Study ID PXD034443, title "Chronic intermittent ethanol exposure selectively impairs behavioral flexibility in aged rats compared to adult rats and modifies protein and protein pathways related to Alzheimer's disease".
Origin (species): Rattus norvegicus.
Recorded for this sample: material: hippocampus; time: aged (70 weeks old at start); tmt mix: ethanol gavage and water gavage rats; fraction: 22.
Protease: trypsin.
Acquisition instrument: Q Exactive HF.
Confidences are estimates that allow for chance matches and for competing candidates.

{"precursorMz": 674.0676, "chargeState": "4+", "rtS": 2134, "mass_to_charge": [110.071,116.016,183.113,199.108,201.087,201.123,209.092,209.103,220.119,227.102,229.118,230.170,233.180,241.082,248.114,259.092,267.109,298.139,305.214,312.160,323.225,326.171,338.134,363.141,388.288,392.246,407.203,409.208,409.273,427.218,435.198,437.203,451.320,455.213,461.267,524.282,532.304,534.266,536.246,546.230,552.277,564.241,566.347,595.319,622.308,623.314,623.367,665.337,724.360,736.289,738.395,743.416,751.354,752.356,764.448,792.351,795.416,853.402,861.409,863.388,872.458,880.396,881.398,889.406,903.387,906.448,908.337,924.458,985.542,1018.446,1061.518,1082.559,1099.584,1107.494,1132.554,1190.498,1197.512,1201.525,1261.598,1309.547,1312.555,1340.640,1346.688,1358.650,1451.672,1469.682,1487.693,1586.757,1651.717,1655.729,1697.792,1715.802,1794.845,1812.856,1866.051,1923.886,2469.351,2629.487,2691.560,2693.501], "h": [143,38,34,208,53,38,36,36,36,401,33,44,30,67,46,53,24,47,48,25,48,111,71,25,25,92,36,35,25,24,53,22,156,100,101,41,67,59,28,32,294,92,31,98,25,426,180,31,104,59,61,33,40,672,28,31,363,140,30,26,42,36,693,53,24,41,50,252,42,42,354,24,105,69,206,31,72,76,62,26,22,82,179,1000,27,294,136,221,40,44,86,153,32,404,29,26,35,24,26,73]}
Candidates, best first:
1. (tmtpro)-SC(cam)AEEPEVEPEAHEGDGDK(tmtpro) [0.99]
Chemical formula: C99[13C]14H175N25[15N]4O44S | Mass error: -0.2 ppm | Bonds covered: 18 of 18 | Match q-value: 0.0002 | Protein match: Hepatoma-derived growth factor (Hdgf, Q8VHK7) | Location: 107-125 | Stretches of unproven order: none
Peak identities: [(451.320, "y1"), (566.347, "y2"), (623.367, "y3"), (738.395, "y4"), (795.416, "y5"), (924.458, "y6"), (1061.518, "y7"), (1132.554, "y8"), (1261.598, "y9"), (1358.650, "y10"), (1487.693, "y11"), (1586.757, "y12"), (1715.802, "y13"), (1812.856, "y14"), (392.246, "b1"), (552.277, "b2"), (623.314, "b3"), (752.356, "b4"), (881.398, "b5"), (1107.494, "b7"), (906.448, "y6-18"), (1340.640, "y10-18"), (1469.682, "y11-18"), (1697.792, "y13-18"), (1794.845, "y14-18"), (1923.886, "y15-18"), (534.266, "b2-18"), (863.388, "b5-18"), (524.282, "a2"), (595.319, "a3"), (724.360, "a4"), (853.402, "a5"), (199.108, "int. EP-28"), (201.087, "int. AE"), (201.123, "int. EV-28"), (209.092, "int. EP-18"), (209.103, "int. AH"), (227.102, "int. EP"), (229.118, "int. EV"), (241.082, "int. EE-18"), (259.092, "int. EE"), (267.109, "int. HE"), (298.139, "int. PEA"), (326.171, "int. PEV"), (435.198, "int. PEAH"), (455.213, "int. EPEV"), (564.241, "int. PEAHE"), (110.071, "immonium H"), (305.214, "intact tag")]